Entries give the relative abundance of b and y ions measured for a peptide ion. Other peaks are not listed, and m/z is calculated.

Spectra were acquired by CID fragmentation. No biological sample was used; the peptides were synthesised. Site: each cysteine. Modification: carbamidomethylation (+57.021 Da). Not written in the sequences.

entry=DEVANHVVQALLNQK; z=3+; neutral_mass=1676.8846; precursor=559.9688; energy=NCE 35
MZ	rel. int.	Ion
245.0768	22	b_2
275.1714	2	y_2
308.1949	2	y_5^2+
344.1452	13	b_3
383.1799	3	b_7^2+
389.2143	48	y_3
407.7427	11	y_7^2+
415.1823	3	b_4
432.7141	15	b_8^2+
457.2769	6	y_8^2+
496.7434	34	b_9^2+
502.2984	85	y_4
529.2253	3	b_5
532.2620	76	b_10^2+
575.3406	14	y_10^2+
588.8040	100	b_11^2+
615.3824	28	y_5
632.3621	12	y_11^2+
645.3461	33	b_12^2+
666.2842	3	b_6
667.8806	62	y_12^2+
686.4196	33	y_6
702.3675	4	b_13^2+
717.4148	48	y_13^2+
765.3526	11	b_7
766.3968	11	b_14^2+
814.4781	19	y_7
864.4210	14	b_8
913.5466	2	y_8
992.4796	3	b_9
1063.5167	9	b_10
1176.6007	2	b_11

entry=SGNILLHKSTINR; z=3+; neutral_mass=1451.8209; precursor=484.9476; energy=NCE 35
MZ	rel. int.	Ion
145.0608	2	b_2
175.1190	6	y_1
201.6266	7	y_3^2+
252.1505	2	y_4^2+
259.1037	13	b_3
289.1619	4	y_2
295.6665	4	y_5^2+
359.7140	14	y_6^2+
368.2110	6	b_7^2+
372.1878	20	b_4
402.2459	11	y_3
428.2434	73	y_7^2+
432.2585	16	b_8^2+
475.7745	100	b_9^2+
485.2718	2	b_5
503.2936	14	y_4
526.2984	6	b_10^2+
541.3275	73	y_9^2+
590.3256	35	y_5
597.8695	46	y_10^2+
598.3559	23	b_6
639.8619	6	b_12^2+
654.8909	56	y_11^2+
683.4017	16	y_12^2+
718.4206	13	y_6
735.4148	8	b_7
855.4796	3	y_7
863.5098	1	b_8

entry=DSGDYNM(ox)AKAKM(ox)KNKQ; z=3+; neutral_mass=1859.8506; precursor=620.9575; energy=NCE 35
MZ	rel. int.	Ion
203.0663	7	b_2
260.0877	2	b_3
275.1714	4	y_2
375.1147	15	b_4
432.2420	7	y_7^2+
496.2895	20	y_8^2+
535.2164	7	b_10^2+
538.1780	4	b_5
605.3257	9	y_10^2+
662.3472	28	y_11^2+
664.3447	7	y_5
736.8290	7	b_13^2+
743.8789	74	y_12^2+
792.4396	4	y_6
793.8505	7	b_14^2+
799.2563	11	b_7
801.3923	33	y_13^2+
829.9031	100	y_14^2+
857.8980	41	b_15^2+
873.4191	9	y_15^2+

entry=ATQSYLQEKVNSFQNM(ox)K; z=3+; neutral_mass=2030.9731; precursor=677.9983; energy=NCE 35
MZ	rel. int.	Ion
301.1506	3	b_3
342.1627	2	y_5^2+
385.6787	3	y_6^2+
388.1827	5	b_4
408.1911	8	y_3
442.7002	11	y_7^2+
492.2344	4	y_8^2+
525.2667	5	b_9^2+
536.2497	10	y_4
551.2460	8	b_5
556.2819	12	y_9^2+
574.8010	14	b_10^2+
620.8032	68	y_10^2+
631.8224	19	b_11^2+
664.3301	7	b_6
683.3181	4	y_5
684.8325	5	y_11^2+
741.3745	66	y_12^2+
748.8726	5	b_13^2+
770.3502	19	y_6
792.3887	4	b_7
812.9019	6	b_14^2+
822.9061	37	y_13^2+
866.4222	100	y_14^2+
869.9234	1	b_15^2+
884.3931	28	y_7
921.4312	25	b_8
930.4515	65	y_15^2+
943.4411	4	b_16^2+
980.9753	1	y_16^2+
983.4615	5	y_8
1049.5262	6	b_9
1111.5564	2	y_9
1148.5946	8	b_10

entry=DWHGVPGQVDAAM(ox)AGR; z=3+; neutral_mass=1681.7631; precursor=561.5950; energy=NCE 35
MZ	rel. int.	Ion
175.1190	2	y_1
225.6101	1	y_4^2+
232.1404	11	y_2
248.6006	1	b_4^2+
261.1287	8	y_5^2+
296.6472	6	y_6^2+
302.1135	1	b_2
303.1775	21	y_3
346.6612	3	b_6^2+
354.1607	16	y_7^2+
375.1719	3	b_7^2+
403.6949	35	y_8^2+
439.1725	50	b_3
450.2129	37	y_4
467.7242	4	y_9^2+
488.7354	94	b_9^2+
496.1939	6	b_4
521.2501	66	y_5
544.7613	57	y_11^2+
546.2489	43	b_10^2+
581.7675	76	b_11^2+
592.2872	36	y_6
594.2955	4	y_12^2+
595.2623	58	b_5
617.2860	48	b_12^2+
622.8062	2	y_13^2+
691.3357	37	y_14^2+
692.3151	8	b_6
707.3141	100	y_7
726.3223	25	b_14^2+
749.3365	5	b_7
754.8330	12	b_15^2+
784.3754	2	y_15^2+
806.3825	25	y_8
877.3951	33	b_8
976.4636	12	b_9
1091.4905	4	b_10
1162.5276	2	b_11

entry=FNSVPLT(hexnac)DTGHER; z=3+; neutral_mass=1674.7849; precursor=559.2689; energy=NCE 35
MZ	rel. int.	Ion
175.1190	1	y_1
249.6246	29	y_4^2+
262.1186	20	b_2
300.1484	4	y_5^2+
349.1506	4	b_3
441.2205	1	y_3
448.2191	10	b_4
498.2419	2	y_4
545.2719	3	b_5
599.2896	2	y_5
614.7938	100	y_9^2+
658.3559	1	b_6
664.3281	17	y_10^2+
707.8441	94	y_11^2+
714.3165	2	y_6
764.8655	9	y_12^2+

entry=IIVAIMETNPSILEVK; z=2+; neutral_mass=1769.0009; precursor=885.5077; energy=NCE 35
MZ	rel. int.	Ion
326.2438	3	b_3
375.2238	5	y_3
397.2809	7	b_4
488.3079	39	y_4
510.3650	19	b_5
601.3920	3	y_5
630.8289	1	y_11^2+
641.4055	27	b_6
687.3708	3	y_12^2+
688.4240	6	y_6
722.8894	4	y_13^2+
770.4481	25	b_7
772.4236	16	y_14^2+
785.4767	100	y_7
828.9657	6	y_15^2+
871.4957	26	b_8
899.5197	56	y_8
985.5387	49	b_9
1000.5673	41	y_9
1082.5914	9	b_10
1129.6100	37	y_10
1169.6234	4	b_11
1260.6504	42	y_11
1282.7075	24	b_12
1373.7345	14	y_12
1395.7916	19	b_13
1444.7716	6	y_13
1524.8342	9	b_14
1623.9026	8	b_15